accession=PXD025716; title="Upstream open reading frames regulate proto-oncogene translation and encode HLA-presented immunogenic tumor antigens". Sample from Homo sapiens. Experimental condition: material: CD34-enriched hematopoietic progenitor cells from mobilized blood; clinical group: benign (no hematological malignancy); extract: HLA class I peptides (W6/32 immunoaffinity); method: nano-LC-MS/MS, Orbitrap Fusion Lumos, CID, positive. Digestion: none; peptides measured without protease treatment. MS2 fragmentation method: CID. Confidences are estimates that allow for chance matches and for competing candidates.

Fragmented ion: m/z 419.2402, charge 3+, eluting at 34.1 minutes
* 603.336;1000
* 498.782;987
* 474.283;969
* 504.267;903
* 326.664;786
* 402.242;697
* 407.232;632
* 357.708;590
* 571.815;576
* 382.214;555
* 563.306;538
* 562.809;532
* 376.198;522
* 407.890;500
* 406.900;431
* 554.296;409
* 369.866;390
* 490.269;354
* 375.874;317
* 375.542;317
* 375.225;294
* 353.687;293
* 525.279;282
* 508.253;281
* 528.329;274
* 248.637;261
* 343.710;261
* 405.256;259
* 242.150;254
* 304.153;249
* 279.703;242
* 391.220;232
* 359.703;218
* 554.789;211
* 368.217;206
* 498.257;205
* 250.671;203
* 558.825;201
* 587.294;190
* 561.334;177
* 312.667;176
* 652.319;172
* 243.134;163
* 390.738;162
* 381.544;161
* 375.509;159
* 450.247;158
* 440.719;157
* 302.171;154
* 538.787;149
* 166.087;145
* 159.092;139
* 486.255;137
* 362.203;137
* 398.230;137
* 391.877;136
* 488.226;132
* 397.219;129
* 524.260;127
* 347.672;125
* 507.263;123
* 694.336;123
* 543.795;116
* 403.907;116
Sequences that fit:
1) KRFLWQHQL	99%
Calculated monoisotopic mass: 1254.6986 Da; Error: +0.2 ppm; Explained intensity: 31%; Bond coverage: 5 of 8; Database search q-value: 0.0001; Source protein: Integrator complex subunit 5 (INTS5, Q6P9B9); Organism: Homo sapiens; Neutral mass: 1254.699 Da
Annotation: internal-RFLW at 603.336 | b7^2 at 498.782 | b5-NH3^2 at 357.708 | b8^2+i at 563.306 | b8^2 at 562.809 | b8-NH3^2 at 554.296 | b7-NH3^2 at 490.269 | y4 at 525.279 | y4-NH3 at 508.253 | b4-NH3 at 528.329 | y2-H2O at 242.150 | y2-NH3 at 243.134 | Imm-W at 159.092 | y7^2 at 486.255 | y3 at 397.219 | y5-NH3^2 at 347.672 | y5-NH3 at 694.336